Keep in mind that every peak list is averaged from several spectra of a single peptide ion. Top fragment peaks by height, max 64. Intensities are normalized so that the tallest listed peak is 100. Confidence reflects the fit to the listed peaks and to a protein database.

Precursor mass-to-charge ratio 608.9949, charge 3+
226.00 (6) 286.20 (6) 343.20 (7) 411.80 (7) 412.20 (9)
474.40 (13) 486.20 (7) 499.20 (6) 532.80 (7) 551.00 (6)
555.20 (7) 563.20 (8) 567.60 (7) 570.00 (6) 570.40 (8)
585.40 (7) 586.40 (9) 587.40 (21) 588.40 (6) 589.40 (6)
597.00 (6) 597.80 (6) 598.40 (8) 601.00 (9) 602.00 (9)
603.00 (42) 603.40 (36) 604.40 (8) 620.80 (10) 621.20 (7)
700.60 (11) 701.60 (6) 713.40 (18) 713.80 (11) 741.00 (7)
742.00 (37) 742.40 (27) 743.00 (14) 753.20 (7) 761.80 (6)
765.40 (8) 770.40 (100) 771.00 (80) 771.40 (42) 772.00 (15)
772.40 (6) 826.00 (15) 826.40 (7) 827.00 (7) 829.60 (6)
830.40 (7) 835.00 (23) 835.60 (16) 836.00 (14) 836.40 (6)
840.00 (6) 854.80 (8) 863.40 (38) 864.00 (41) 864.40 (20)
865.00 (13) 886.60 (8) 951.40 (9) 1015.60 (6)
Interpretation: VGEGGGKPQEGELIEVVK
ID confidence: very strong, 99%
Formula: C79H133N21O28 | Calculated monoisotopic mass: 1823.9629 Da | Intensity explained: 43% | Bond coverage: 14 of 17 | Stretches of unproven order: G6-K7, P8-Q9
Assigned peaks: 474.40 y4, 587.40 y5, 700.60 y6, 829.60 y7, 886.60 y8, 1015.60 y9, 620.80 y11++, 713.40 y13++, 742.00 y14++, 770.40 y15++, 835.00 y16++, 863.40 y17++, 286.20 b3, 343.20 b4, 585.40 b7, 741.00 b15++, 840.00 b17++, 826.00 y16-H2O++, 570.40 y5-NH3 or y17-H2O+++, 603.00 parent-H2O+++, 588.40 y5 isotope, 701.60 y6 isotope

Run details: Derived from Danio rerio. Method used for fragmentation: CID. MS2 resolution: low (0.5 m/z tolerance).